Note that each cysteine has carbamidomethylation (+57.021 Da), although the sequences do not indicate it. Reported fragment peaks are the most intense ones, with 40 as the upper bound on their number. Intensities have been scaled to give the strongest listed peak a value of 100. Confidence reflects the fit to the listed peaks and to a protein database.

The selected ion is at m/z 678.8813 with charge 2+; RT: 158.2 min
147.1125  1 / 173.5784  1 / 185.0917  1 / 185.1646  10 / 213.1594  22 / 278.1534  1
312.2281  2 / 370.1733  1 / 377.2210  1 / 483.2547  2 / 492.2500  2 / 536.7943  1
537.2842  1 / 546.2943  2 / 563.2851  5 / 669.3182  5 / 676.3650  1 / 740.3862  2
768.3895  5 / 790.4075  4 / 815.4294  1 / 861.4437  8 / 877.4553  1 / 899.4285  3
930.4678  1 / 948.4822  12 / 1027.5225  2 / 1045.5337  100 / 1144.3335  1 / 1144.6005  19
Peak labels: 1045.5337 = y10, 213.1594 = b2, 1144.6005 = y11, 948.4822 = y9, 185.1646 = a2, 861.4437 = y8, 563.2851 = y5, 790.4075 = y7, 1027.5225 = y10-H2O, 483.2547 = internal-PSANI, 312.2281 = b3, 492.2500 = y4, 377.2210 = y3, 676.3650 = y6, 370.1733 = internal-PSAN, 930.4678 = y9-H2O, 147.1125 = y1, 185.0917 = internal-PS, 278.1534 = y2
Match: IVVPSANIADVMK
Confidence in the match: secure, 99%
Modifications: none; Share of listed intensity explained: 89%; Bond coverage: 11 of 12; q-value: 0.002

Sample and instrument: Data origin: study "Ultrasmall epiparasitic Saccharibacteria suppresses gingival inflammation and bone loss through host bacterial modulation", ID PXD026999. The sample was prepared from Schaalia odontolytica. Experimental condition: material: cell wall; medium: brain heart infusion (BHI) broth; time: 24 h growth; extract: mutanolysin-released cell wall proteins. Enzymatic digestion was performed using trypsin. For these measurements the instrument was Orbitrap Fusion.